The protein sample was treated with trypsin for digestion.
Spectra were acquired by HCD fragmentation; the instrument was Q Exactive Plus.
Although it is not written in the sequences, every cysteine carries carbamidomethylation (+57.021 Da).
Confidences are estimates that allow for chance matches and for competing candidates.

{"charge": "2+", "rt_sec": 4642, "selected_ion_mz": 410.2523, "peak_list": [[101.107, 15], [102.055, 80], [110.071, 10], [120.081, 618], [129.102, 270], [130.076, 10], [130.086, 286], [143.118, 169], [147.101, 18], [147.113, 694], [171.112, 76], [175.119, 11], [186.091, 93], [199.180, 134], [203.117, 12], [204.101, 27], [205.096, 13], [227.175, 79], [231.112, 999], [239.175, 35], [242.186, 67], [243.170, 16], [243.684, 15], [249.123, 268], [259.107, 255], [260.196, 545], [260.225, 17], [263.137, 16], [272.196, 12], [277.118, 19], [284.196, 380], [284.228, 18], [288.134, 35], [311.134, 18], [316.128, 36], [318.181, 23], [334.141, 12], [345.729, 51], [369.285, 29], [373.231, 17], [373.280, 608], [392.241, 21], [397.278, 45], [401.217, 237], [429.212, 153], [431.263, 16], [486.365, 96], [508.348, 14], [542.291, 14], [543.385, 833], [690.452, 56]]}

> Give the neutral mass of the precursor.
The calculation (m/z − 1.00728) × 2 returns 818.490 Da.

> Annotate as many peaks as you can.
147.113 y1, 260.196 y2, 373.280 y3, 486.365 y4, 243.684 y4 2+, 543.385 y5, 272.196 y5 2+, 690.452 y6, 345.729 y6 2+, 277.118 b2, 334.141 b3, 129.102 y1-H2O, 130.086 y1-NH3, 242.186 y2-H2O, 243.170 y2-NH3, 259.107 b2-H2O, 316.128 b3-H2O, 429.212 b4-H2O, 542.291 b5-H2O, 102.055 a1, 249.123 a2, 143.118 GL-CO internal, 171.112 GL internal, 199.180 LL-CO internal, 205.096 FG internal, 227.175 LL internal, 284.196 GLL internal, 318.181 FGL internal, 397.278 GLLL internal, 431.263 FGLL internal, 101.107 immonium K, 120.081 immonium F

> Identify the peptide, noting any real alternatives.
EFGLLLK [near certain]